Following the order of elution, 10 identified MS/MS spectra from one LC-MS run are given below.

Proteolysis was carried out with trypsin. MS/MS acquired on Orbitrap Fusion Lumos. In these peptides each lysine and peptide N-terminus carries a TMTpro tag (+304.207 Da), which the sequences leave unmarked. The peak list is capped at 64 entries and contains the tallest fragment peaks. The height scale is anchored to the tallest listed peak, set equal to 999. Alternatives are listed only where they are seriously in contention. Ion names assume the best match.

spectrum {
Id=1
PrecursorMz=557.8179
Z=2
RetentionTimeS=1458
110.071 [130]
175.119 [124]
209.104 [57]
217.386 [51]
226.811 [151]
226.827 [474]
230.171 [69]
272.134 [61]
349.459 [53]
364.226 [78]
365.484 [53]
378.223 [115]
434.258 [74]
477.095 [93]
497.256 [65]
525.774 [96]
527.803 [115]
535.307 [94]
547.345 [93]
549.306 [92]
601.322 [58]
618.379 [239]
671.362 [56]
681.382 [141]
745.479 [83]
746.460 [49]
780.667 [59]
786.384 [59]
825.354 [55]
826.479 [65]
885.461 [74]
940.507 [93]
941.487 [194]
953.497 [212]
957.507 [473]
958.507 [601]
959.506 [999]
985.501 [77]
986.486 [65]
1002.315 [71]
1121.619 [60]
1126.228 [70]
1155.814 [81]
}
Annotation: 175.119: y(1); 497.256: y(4); 681.382: y(6); 434.258: b(1); 547.345: b(2); 618.379: b(3); 378.223: b(4)^2+; 826.479: b(5); 940.507: b(6); 272.134: y(2)-NH3; 549.306: p-NH3^2+; 110.071: immonium H
Putative peptide: EIAHANR (0.98)

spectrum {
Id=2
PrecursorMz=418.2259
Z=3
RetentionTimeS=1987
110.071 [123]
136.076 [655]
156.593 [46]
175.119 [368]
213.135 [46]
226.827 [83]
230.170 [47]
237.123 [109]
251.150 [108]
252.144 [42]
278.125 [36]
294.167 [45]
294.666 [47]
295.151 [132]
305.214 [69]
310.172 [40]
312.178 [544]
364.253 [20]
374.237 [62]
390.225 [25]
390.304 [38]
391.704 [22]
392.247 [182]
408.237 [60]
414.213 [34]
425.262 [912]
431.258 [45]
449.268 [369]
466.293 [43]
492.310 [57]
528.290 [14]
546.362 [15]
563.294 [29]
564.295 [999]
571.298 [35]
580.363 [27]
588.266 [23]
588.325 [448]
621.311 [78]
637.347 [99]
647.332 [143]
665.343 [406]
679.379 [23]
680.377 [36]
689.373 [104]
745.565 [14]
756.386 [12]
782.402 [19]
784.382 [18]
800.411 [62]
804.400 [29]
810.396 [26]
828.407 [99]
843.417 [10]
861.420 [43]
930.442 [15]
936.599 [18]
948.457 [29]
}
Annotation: 175.119: y(1); 312.178: y(2); 156.593: y(2)^2+; 425.262: y(3); 213.135: y(3)^2+; 588.325: y(4); 294.666: y(4)^2+; 689.373: y(5); 804.400: y(6); 861.420: y(7); 392.247: b(1); 449.268: b(2); 564.295: b(3); 665.343: b(4); 828.407: b(5); 294.167: y(2)-H2O; 295.151: y(2)-NH3; 408.237: y(3)-NH3; 571.298: y(4)-NH3; 843.417: y(7)-H2O; 431.258: b(2)-H2O; 647.332: b(4)-H2O; 810.396: b(5)-H2O; 364.253: a(1); 637.347: a(4); 800.411: a(5); 251.150: int LH; 414.213: int YLH; 110.071: immonium H; 136.076: immonium Y; 305.214: cleaved tag
Putative peptide: SGDTYLHR (0.99)

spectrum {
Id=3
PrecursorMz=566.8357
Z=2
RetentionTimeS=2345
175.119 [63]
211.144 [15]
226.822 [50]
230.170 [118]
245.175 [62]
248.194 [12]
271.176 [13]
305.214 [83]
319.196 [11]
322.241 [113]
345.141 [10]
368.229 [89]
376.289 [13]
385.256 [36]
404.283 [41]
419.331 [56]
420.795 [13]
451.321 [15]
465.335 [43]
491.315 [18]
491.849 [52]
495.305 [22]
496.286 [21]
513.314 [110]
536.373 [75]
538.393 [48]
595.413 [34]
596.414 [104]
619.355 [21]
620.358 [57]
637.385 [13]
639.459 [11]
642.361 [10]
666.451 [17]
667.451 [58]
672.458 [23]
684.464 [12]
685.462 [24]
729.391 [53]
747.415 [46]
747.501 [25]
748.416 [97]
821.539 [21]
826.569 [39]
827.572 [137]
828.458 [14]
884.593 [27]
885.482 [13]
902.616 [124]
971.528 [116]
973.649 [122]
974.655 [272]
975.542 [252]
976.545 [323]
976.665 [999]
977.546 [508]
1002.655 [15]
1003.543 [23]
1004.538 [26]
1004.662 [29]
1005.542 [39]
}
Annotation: 175.119: y(1); 385.256: y(3); 513.314: y(4); 642.361: y(5); 729.391: y(6); 404.283: b(1); 491.315: b(2); 620.358: b(3); 748.416: b(4); 271.176: y(2)-NH3; 368.229: y(3)-NH3; 495.305: y(4)-H2O; 496.286: y(4)-NH3; 376.289: a(1); 305.214: cleaved tag
Putative peptide: VSEQPIR (0.90)

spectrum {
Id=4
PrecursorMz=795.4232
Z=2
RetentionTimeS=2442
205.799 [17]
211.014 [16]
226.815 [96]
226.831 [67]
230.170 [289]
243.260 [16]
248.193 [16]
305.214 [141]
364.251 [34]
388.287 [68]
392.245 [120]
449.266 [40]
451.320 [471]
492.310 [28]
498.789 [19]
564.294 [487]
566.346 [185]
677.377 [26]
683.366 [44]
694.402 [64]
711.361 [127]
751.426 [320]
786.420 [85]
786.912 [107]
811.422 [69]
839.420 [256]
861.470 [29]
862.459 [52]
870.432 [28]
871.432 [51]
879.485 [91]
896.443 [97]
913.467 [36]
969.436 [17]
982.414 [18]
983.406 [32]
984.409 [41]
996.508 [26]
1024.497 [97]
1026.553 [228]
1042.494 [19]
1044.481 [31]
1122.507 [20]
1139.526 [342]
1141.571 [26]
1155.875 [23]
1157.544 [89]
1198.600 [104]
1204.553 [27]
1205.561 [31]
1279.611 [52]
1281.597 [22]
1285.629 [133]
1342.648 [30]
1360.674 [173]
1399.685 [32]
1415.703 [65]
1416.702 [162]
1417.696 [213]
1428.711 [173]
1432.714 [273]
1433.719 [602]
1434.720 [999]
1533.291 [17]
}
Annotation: 451.320: y(1); 566.346: y(2); 694.402: y(3); 751.426: y(4); 879.485: y(5); 1026.553: y(6); 1141.571: y(7); 1198.600: y(8); 392.245: b(1); 449.266: b(2); 564.294: b(3); 711.361: b(4); 839.420: b(5); 896.443: b(6); 1024.497: b(7); 1139.526: b(8); 677.377: y(3)-NH3; 861.470: y(5)-H2O; 862.459: y(5)-NH3; 1122.507: b(8)-NH3; 364.251: a(1); 683.366: a(4); 811.422: a(5); 996.508: a(7); 786.420: p-H2O^2+; 786.912: p-NH3^2+; 305.214: cleaved tag
Putative peptide: SGDFQGQDK (0.99)

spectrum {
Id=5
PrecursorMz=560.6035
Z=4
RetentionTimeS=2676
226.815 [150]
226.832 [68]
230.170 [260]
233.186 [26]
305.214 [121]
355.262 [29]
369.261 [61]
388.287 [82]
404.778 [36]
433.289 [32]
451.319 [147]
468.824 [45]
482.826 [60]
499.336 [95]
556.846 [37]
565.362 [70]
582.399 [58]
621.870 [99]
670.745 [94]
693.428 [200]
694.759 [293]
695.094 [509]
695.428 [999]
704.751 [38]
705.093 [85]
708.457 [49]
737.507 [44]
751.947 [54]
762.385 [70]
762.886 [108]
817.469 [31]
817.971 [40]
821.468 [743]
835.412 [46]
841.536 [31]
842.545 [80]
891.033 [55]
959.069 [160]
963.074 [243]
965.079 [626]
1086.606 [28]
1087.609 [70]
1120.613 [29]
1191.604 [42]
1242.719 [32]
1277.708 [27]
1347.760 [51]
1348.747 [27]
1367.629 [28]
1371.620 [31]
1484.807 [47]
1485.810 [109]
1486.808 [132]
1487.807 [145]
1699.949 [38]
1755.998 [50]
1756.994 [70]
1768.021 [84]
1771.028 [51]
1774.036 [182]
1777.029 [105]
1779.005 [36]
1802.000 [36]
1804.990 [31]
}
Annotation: 451.319: y(1); 565.362: y(2); 499.336: y(3)^2+; 556.846: y(4)^2+; 751.947: y(8)^2+; 737.507: b(1); 369.261: b(1)^2+; 404.778: b(2)^2+; 433.289: b(3)^2+; 482.826: b(4)^2+; 1242.719: b(6); 621.870: b(6)^2+; 305.214: cleaved tag
Putative peptide: KAGVYDKNK (0.90)

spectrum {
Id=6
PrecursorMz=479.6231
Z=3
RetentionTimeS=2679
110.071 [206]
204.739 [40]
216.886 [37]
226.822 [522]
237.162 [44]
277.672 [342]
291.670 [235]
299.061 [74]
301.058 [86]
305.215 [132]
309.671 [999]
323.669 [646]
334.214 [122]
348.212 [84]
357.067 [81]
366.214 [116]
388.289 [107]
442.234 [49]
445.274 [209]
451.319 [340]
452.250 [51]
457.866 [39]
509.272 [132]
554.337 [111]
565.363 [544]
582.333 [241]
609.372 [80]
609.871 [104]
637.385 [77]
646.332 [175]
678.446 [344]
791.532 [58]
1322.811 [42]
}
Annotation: 451.319: y(1); 565.363: y(2); 678.446: y(3); 791.532: y(4); 452.250: b(1); 509.272: b(2); 646.332: b(3); 323.669: b(3)^2+; 445.274: b(2)-CH4SO; 582.333: b(3)-CH4SO; 110.071: immonium H; 305.215: cleaved tag
Putative peptide: M(+15.99)GHLLNK (0.99)

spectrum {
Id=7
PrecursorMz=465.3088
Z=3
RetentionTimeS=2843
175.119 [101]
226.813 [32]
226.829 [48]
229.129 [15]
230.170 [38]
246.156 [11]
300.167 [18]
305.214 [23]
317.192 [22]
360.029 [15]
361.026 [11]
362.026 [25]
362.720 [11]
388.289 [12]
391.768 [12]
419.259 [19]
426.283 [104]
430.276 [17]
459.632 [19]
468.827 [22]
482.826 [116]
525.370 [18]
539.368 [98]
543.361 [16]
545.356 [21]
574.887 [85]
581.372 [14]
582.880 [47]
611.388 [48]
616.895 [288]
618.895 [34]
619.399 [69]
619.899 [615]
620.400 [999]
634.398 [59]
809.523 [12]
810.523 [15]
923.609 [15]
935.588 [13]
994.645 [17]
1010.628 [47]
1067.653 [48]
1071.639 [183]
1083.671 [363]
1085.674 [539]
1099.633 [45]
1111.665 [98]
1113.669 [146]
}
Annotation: 175.119: y(1); 246.156: y(2); 317.192: y(3); 430.276: y(4); 543.361: y(5); 419.259: b(1); 426.283: b(2)^2+; 482.826: b(3)^2+; 539.368: b(4)^2+; 574.887: b(5)^2+; 229.129: y(2)-NH3; 300.167: y(3)-NH3; 459.632: p-NH3^3+; 305.214: cleaved tag
Putative peptide: NKLLAAR (0.90)

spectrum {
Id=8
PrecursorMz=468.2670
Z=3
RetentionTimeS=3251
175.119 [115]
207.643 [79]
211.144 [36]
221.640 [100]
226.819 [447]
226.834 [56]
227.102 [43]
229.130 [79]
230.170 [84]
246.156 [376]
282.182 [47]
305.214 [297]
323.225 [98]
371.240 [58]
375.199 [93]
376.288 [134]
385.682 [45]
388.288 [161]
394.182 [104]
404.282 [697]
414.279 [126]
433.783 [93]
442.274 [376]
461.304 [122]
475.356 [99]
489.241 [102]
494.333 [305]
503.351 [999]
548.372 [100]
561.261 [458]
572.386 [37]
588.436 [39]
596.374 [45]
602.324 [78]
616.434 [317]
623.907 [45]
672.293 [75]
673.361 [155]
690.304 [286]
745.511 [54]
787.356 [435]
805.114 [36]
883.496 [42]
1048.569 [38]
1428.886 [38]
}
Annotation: 175.119: y(1); 246.156: y(2); 375.199: y(3); 561.261: y(5); 690.304: y(6); 787.356: y(7); 394.182: y(7)^2+; 404.282: b(1); 503.351: b(2); 616.434: b(3); 229.130: y(2)-NH3; 672.293: y(6)-H2O; 376.288: a(1); 475.356: a(2); 588.436: a(3); 211.144: int LP; 227.102: int PE; 305.214: cleaved tag
Putative peptide: VVLPEGEEAR (0.99)
Probably co-isolated: HLKPIALAGDAR/4 at m/z 468.29, with 489.241: y(5); 602.324: y(6); 673.361: y(7); 883.496: y(9); 1428.886: y(11)

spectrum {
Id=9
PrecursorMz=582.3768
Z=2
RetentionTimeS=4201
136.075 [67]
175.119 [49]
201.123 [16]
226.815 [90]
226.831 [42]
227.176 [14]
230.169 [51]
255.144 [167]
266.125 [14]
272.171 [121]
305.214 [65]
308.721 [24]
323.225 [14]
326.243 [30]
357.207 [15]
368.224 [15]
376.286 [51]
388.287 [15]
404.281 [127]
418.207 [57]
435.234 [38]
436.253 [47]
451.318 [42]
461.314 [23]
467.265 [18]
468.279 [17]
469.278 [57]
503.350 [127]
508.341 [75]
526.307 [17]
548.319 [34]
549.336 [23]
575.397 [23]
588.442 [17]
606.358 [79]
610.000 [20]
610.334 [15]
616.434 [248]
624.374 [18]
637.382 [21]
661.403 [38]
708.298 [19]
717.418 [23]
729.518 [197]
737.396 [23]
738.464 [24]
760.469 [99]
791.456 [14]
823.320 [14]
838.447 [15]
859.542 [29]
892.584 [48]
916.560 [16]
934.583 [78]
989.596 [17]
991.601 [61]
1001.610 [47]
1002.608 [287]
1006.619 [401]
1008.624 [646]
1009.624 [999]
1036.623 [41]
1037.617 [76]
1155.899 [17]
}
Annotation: 175.119: y(1); 272.171: y(2); 435.234: y(3); 548.319: y(4); 661.403: y(5); 760.469: y(6); 404.281: b(1); 503.350: b(2); 616.434: b(3); 729.518: b(4); 892.584: b(5); 255.144: y(2)-NH3; 418.207: y(3)-NH3; 376.286: a(1); 588.442: a(3); 326.243: int VIL; 136.075: immonium Y; 305.214: cleaved tag
Putative peptide: VVILYPR (0.99)

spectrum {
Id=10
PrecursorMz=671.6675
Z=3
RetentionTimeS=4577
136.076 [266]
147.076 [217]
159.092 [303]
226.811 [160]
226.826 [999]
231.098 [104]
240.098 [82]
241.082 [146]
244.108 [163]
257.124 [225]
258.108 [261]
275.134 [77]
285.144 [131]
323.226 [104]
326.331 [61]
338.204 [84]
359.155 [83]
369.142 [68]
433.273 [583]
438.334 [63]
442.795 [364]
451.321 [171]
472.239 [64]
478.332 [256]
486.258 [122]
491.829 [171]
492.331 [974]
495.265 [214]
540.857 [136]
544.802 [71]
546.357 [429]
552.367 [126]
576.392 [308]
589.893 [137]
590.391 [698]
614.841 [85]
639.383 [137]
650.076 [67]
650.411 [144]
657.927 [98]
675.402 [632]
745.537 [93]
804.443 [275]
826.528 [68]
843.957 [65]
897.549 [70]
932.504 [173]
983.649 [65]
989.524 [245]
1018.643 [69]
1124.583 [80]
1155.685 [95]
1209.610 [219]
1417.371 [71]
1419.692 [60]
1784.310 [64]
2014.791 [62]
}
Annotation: 147.076: y(1); 275.134: y(2); 433.273: b(1); 546.357: b(2); 675.402: b(3); 804.443: b(4); 932.504: b(5); 989.524: b(6); 1209.610: b(8); 257.124: y(2)-H2O; 258.108: y(2)-NH3; 359.155: int TEQ; 472.239: int LTEQ; 136.076: immonium Y; 159.092: immonium W
Putative peptide: QLEEQGYGWLTEQQ (0.99)